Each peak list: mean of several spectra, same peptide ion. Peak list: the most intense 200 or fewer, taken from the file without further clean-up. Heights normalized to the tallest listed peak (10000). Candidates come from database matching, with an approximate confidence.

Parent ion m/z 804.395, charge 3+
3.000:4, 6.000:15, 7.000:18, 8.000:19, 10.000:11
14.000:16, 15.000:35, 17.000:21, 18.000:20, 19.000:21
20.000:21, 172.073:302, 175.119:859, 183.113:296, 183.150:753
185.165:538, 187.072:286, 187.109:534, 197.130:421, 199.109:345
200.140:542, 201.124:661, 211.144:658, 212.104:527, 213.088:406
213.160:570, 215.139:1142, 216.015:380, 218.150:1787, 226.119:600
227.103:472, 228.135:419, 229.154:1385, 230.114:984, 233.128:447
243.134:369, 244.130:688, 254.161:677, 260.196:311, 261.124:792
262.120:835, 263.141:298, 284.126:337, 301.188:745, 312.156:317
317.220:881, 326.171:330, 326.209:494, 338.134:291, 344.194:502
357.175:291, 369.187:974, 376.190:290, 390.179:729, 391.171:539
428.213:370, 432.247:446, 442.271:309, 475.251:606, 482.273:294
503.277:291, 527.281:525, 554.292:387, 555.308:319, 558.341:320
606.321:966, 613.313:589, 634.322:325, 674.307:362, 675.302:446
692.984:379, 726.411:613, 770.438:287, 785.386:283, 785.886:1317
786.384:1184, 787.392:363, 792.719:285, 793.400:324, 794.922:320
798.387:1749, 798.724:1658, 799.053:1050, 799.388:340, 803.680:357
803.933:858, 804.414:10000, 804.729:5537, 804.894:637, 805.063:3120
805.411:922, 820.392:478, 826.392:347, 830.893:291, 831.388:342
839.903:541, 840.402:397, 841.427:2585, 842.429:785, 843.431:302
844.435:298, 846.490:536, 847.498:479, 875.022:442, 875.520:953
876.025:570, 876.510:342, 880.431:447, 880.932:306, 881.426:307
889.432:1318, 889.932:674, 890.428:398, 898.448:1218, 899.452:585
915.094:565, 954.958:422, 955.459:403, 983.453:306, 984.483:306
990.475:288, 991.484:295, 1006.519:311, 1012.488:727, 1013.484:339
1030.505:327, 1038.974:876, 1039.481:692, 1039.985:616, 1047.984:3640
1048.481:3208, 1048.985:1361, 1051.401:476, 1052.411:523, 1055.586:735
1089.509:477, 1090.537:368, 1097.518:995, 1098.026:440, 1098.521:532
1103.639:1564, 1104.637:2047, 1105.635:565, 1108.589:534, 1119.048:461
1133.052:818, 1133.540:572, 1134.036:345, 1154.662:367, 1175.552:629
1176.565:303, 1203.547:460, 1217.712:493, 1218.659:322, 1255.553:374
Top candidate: RPDLMIDGPLQYDAAVMADVAK with a sodium ion in place of a proton (+21.982 Da); the site is not settled
How sure: 0.99
Protein's organism: Escherichia coli
Annotation:
y2 218.150
y3 317.220
y4 432.247
y5 503.277
y6 634.322
y10 1012.488
y11 1175.552
y15²⁺ 785.886
b2 254.161
b3 369.187
b4 482.273
b5 613.313
b6 726.411
b7 841.427
b8 898.448
b10 1108.589
b15²⁺ 839.903
b16²⁺ 889.432
b17²⁺ 954.958
b18²⁺ 990.475
b19²⁺ 1047.984
b20²⁺ 1097.518
b21²⁺ 1133.052
y2-H2O 200.140
y2-NH3 201.124
y21-H2O²⁺ 1119.048
b4-NH3²⁺ 233.128
b8-H2O 880.431
b15-H2O²⁺ 830.893
b15-NH3²⁺ 831.388
b19-H2O²⁺ 1038.974
parent-H2O³⁺ 798.387
PL-CO internal 183.150
AD internal 187.072
PL internal 211.144
PD internal 213.088
PDL internal 326.171
ADVA internal 357.175
y15²⁺ iso1 786.384
parent-H2O³⁺ iso1 798.724
parent-H2O³⁺ iso2 799.053
parent-H2O³⁺ iso3 799.388
b15²⁺ iso1 840.402
b7 iso1 842.429
b7 iso2 843.431
b7 iso3 844.435
b8-H2O iso1 881.426
b16²⁺ iso1 889.932
b16²⁺ iso2 890.428
b8 iso1 899.452
b17²⁺ iso1 955.459
y10 iso1 1013.484
b19-H2O²⁺ iso1 1039.481
b19-H2O²⁺ iso2 1039.985
b19²⁺ iso1 1048.481
b19²⁺ iso2 1048.985
b20²⁺ iso1 1098.026
b20²⁺ iso2 1098.521
b21²⁺ iso1 1133.540
b21²⁺ iso2 1134.036
y11 iso1 1176.565

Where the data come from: The sample under study is from Escherichia coli. MS2 fragmentation method: HCD.